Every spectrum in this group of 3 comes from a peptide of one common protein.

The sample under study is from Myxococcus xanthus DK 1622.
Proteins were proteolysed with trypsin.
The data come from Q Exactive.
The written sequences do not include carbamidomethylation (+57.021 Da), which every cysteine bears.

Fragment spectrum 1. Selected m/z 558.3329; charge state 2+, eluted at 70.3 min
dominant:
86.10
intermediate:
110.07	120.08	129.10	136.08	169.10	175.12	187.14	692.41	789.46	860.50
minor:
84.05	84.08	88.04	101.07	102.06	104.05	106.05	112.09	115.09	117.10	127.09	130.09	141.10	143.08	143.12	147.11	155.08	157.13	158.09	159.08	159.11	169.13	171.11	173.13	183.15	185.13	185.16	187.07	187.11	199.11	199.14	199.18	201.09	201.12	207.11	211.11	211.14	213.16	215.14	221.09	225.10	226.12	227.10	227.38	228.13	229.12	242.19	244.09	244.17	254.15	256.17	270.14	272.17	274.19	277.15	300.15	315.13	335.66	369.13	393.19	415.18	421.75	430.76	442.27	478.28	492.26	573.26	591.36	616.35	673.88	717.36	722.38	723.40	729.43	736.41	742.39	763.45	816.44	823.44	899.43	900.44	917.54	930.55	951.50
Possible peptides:
* AAIPATLGVFR	99%
Fragment ions: [(86.10, "L/I immonium"), (112.09, "R-NH3 immonium"), (115.09, "a2"), (120.08, "F immonium"), (143.08, "b2"), (158.09, "y1-NH3"), (175.12, "y1"), (256.17, "b3"), (270.14, "internal PAT"), (421.75, "y8-H2O^2+"), (430.76, "y8^2+"), (478.28, "y4"), (591.36, "y5"), (692.41, "y6"), (763.45, "y7"), (860.50, "y8")]

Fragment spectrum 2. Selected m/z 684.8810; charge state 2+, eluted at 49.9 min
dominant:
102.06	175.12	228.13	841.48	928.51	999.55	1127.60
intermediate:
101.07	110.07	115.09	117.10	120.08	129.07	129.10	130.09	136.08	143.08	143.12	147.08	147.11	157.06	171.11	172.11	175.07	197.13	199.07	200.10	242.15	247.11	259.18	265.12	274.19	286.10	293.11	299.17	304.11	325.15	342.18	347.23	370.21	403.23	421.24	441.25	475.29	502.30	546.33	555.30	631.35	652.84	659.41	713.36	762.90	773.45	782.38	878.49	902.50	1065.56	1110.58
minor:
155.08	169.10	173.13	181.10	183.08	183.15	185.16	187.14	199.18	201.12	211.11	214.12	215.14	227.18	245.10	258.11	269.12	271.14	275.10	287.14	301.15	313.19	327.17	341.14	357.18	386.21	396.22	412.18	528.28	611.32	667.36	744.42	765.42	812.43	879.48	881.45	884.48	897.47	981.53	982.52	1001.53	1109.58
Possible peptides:
* AAVQASPLEVEVR	99%
Fragment ions: [(101.07, "Q immonium"), (102.06, "E immonium"), (115.09, "a2"), (143.08, "b2"), (175.12, "y1"), (242.15, "b3"), (269.12, "internal QAS-H2O"), (274.19, "y2"), (287.14, "internal QAS"), (299.17, "internal AVQ"), (370.21, "b4"), (403.23, "y3"), (421.24, "y7^2+"), (441.25, "b5"), (502.30, "y4"), (528.28, "b6"), (555.30, "y10-H2O^2+"), (744.42, "y6"), (841.48, "y7"), (928.51, "y8"), (981.53, "y9-H2O"), (982.52, "y9-NH3"), (999.55, "y9"), (1110.58, "y10-NH3"), (1127.60, "y10")]
Another precursor seems to contribute: SSEYENLAQSLK (2+, m/z 684.84): y1 147.11, b2 175.07, b3 304.11, y3 347.23, y4 475.29, y5 546.33, y6 659.41, y7 773.45, y8 902.50, y9 1065.56

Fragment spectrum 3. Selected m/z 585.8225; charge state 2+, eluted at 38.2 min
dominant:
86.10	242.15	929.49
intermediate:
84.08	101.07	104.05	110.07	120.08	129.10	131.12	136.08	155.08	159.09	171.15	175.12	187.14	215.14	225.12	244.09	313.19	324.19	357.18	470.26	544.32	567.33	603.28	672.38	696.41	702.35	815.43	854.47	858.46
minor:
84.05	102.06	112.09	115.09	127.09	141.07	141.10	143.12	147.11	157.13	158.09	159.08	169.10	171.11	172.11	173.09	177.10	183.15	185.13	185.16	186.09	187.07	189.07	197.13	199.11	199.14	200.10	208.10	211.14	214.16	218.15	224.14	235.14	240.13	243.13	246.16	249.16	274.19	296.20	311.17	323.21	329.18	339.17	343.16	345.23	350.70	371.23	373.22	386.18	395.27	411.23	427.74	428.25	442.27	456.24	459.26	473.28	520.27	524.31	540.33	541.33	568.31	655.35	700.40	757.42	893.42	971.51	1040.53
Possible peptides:
* LQAWQAQVAR	99%
Fragment ions: [(84.05, "Q-NH3 immonium"), (86.10, "L/I immonium"), (101.07, "Q immonium"), (112.09, "R-NH3 immonium"), (143.12, "internal VA-CO"), (158.09, "y1-NH3"), (159.09, "W immonium"), (171.11, "internal VA"), (172.11, "internal QA-CO"), (175.12, "y1"), (200.10, "internal QA"), (214.16, "a2"), (224.14, "b2-H2O"), (225.12, "b2-NH3"), (242.15, "b2"), (246.16, "y2"), (313.19, "b3"), (345.23, "y3"), (386.18, "internal QAW"), (473.28, "y4"), (544.32, "y5"), (655.35, "y6-NH3"), (672.38, "y6"), (858.46, "y7"), (929.49, "y8"), (1040.53, "y9-NH3")]

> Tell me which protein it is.
tRNA nucleotidyltransferase/poly(A) polymerase family protein (MXAN_3498, Q1D6N1).

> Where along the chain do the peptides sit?
AAIPATLGVFR (185-195), AAVQASPLEVEVR (248-260), LQAWQAQVAR (413-422).

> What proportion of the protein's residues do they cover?
Coverage by residue: 34 of 422 (8%).